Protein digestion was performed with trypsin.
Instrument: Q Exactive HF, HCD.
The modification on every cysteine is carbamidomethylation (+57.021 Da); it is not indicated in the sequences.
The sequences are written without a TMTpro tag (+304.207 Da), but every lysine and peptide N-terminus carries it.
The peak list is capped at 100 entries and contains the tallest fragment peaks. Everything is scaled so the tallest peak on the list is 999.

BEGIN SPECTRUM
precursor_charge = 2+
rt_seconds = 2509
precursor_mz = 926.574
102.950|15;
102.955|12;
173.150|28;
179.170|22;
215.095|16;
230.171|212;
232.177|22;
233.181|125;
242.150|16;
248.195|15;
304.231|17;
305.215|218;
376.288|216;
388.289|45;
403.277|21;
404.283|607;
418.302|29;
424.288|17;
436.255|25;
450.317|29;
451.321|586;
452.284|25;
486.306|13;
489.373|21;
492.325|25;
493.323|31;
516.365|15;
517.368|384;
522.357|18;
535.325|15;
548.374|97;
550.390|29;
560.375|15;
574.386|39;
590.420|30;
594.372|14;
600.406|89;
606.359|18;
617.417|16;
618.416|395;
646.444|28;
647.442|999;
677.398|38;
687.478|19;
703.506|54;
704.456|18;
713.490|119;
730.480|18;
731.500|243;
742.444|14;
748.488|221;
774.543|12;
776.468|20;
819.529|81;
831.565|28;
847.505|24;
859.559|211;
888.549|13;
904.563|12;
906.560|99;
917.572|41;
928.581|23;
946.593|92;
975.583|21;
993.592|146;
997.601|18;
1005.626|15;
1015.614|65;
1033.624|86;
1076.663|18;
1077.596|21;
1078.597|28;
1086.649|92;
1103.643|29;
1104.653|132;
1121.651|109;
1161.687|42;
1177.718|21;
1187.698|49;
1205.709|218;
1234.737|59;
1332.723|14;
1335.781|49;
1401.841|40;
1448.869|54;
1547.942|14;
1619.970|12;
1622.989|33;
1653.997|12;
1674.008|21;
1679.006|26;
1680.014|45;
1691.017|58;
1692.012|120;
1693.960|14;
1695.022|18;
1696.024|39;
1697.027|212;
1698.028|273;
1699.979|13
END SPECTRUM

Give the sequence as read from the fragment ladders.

For the precursor at m/z 926.574 in charge state 2+, the neutral mass is 1851.133 Da.

Series: y; read from: C-terminus; start: water plus a proton (19.018):
y1 451.321: +432.303 = K(+304.21)
y2 550.390: +99.069 = V
y3 647.442: +97.052 = P
y4 748.488: +101.046 = T
y5 819.529: +71.041 = A
y6 906.560: +87.031 = S
y7 993.592: +87.032 = S
y8 1121.651: +128.059 = Q
y9 1234.737: +113.086 = L/I
y10 1335.781: +101.044 = T
y11 1448.869: +113.088 = L/I
Step from the final y ion to the whole peptide (MH+): 403.27 = V with the terminal +304.21

b ions read from the N-terminal end; the starting point is a proton (1.007):
b1 404.283: +403.276 = V with the terminal +304.21
b2 517.368: +113.085 = L/I
b3 618.416: +101.048 = T
b4 731.500: +113.084 = L/I
b5 859.559: +128.059 = Q
b6 946.593: +87.034 = S
b7 1033.624: +87.031 = S
b8 1104.653: +71.029 = A
b9 1205.709: +101.056 = T
b11 1401.841: +196.132 = a gap that fits P + V (order open)
Last b ion to whole peptide (MH+, less water): 432.29 = K(+304.21)

Sequence matched: VLTIQSSATPVK (theoretical mass 1851.133 Da). Caveat: nothing in these steps tells L from I.

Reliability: secure, 99%
Fragment ions: internal IQ 242.150; whole tag 305.215; a1 376.288; b1 404.283; y1 451.321; a2 489.373; b2 517.368; y2 550.390; a3 590.420; b3-H2O 600.406; b3 618.416; y3 647.442; a4 703.506; b4-H2O 713.490; y4-H2O 730.480; b4 731.500; y4 748.488; y5 819.529; a5 831.565; b5 859.559; y6-H2O 888.549; y6 906.560; precursor-H2O^2 917.572; b6-H2O 928.581; b6 946.593; y7-H2O 975.583; y7 993.592; a7 1005.626; b7-H2O 1015.614; b7 1033.624; a8 1076.663; b8-H2O 1086.649; y8-H2O 1103.643; b8 1104.653; y8 1121.651; a9 1177.718; b9-H2O 1187.698; b9 1205.709; y9 1234.737; y10 1335.781; b11 1401.841; y11 1448.869